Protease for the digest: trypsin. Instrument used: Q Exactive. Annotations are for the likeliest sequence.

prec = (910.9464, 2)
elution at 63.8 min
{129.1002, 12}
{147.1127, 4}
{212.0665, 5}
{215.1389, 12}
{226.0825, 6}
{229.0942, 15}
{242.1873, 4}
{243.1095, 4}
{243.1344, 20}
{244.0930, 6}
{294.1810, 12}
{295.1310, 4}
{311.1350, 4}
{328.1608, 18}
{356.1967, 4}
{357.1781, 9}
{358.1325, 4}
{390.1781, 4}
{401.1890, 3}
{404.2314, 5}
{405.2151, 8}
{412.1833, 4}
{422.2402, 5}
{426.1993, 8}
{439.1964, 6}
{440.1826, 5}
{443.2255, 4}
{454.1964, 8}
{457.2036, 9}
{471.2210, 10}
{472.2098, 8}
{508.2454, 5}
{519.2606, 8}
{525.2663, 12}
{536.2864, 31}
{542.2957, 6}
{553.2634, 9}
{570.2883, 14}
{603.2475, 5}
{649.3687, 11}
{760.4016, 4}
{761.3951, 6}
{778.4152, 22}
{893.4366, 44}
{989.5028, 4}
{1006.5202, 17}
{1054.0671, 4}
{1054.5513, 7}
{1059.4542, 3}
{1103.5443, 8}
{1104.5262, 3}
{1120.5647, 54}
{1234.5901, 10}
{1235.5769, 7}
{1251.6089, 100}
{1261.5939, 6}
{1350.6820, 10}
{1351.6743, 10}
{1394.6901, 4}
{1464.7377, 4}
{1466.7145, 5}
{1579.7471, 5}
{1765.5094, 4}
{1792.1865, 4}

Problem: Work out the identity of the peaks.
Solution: 1251.6089 y10, 1120.5647 y9, 893.4366 y7, 536.2864 y4, 778.4152 y6, 243.1344 b2, 328.1608 int(NNV), 1006.5202 y8, 229.0942 int(NN), 570.2883 b5, 294.1810 y2, 215.1389 a2, 649.3687 y5, 471.2210 b4, 1351.6743 y11 iso1, 1350.6820 y11, 1234.5901 y10-NH3, 553.2634 b5-NH3, 357.1781 b3, 457.2036 int(ENNV), 454.1964 b4-NH3, 519.2606 y4-NH3, 405.2151 y3-NH3, 1103.5443 y9-NH3, 542.2957 a5, 226.0825 int(EN-H2O), 244.0930 int(EN), 422.2402 y3, 404.2314 y3-H2O, 390.1781 int(NQF), 243.1095 int(NQ), 760.4016 y6-H2O, 147.1127 y1, 989.5028 y8-NH3, 356.1967 int(INQ), 443.2255 a4

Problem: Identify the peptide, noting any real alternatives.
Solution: {"IENNVMNLDEINQFK": 0.99}

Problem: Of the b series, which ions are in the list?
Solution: b2, b3, b4 and b5.

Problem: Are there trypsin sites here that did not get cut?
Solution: Count: 0.

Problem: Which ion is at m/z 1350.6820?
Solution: m/z 1350.6820 corresponds to y11, i.e. the last 11 residues (VMNLDEINQFK), charge 1+.